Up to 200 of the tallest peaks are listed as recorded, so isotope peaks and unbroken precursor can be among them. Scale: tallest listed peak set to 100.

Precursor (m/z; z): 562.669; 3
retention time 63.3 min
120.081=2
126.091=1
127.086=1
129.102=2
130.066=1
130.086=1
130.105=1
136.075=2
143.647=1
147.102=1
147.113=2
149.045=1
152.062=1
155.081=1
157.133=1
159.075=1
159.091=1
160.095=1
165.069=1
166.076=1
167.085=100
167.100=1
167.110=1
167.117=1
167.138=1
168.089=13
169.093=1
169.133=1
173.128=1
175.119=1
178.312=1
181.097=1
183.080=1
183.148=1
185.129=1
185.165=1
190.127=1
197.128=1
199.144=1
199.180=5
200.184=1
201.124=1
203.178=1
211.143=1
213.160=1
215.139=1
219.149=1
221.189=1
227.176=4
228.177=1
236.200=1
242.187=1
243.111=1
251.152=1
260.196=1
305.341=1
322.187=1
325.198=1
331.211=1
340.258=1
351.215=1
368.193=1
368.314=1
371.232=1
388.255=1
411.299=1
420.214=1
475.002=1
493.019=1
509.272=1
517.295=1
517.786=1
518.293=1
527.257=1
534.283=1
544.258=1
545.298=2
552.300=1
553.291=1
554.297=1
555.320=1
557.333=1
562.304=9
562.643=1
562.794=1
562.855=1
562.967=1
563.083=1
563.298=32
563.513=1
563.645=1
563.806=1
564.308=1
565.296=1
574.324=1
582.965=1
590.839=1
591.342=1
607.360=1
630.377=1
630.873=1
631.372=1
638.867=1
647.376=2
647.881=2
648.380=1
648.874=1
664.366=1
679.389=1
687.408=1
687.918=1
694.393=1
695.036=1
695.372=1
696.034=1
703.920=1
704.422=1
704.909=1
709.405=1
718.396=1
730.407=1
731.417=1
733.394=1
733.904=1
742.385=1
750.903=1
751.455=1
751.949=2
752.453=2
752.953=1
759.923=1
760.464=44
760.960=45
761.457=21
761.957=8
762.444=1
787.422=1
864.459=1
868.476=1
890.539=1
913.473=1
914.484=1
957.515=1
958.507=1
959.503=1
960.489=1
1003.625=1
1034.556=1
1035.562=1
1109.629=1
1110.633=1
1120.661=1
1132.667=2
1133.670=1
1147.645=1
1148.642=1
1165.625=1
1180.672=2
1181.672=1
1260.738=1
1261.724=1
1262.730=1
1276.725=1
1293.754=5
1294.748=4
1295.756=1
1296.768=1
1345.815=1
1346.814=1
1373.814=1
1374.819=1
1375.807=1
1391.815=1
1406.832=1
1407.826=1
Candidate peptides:
* IGVLRVDDQIAIVFK 90%
Mods: none
Molecular formula: C78H132N20O21
Calculated mass: 1684.9876 Da
Share of listed intensity explained: 8%
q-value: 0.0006
Protein's organism: Homo sapiens
Residues the ladder does not order: I1-R5, V6-I10, V13-F14
Peak assignments:
ion	m/z
y1	147.113
y3²⁺	197.128
y10	1147.645
y10²⁺	574.324
b10	1109.629
b10²⁺	555.320
b11	1180.672
b11²⁺	590.839
b12	1293.754
b12²⁺	647.376
y1-H2O	129.102
y1-NH3	130.086
b12-NH3	1276.725
b12-NH3²⁺	638.867
a3	242.187
imm(F)	120.081
y1-H2O M+1	130.105
b11²⁺ M+1	591.342
b12²⁺ M+1	647.881
b12²⁺ M+2	648.380
b10 M+1	1110.633
y10 M+1	1148.642
b11 M+1	1181.672
b12 M+1	1294.748
b12 M+2	1295.756
b12 M+3	1296.768

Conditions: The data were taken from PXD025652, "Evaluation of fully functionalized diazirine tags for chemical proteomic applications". Taxonomy: Homo sapiens. Protein digestion was performed with trypsin. Spectra from Orbitrap Fusion Lumos, fragmentation method HCD.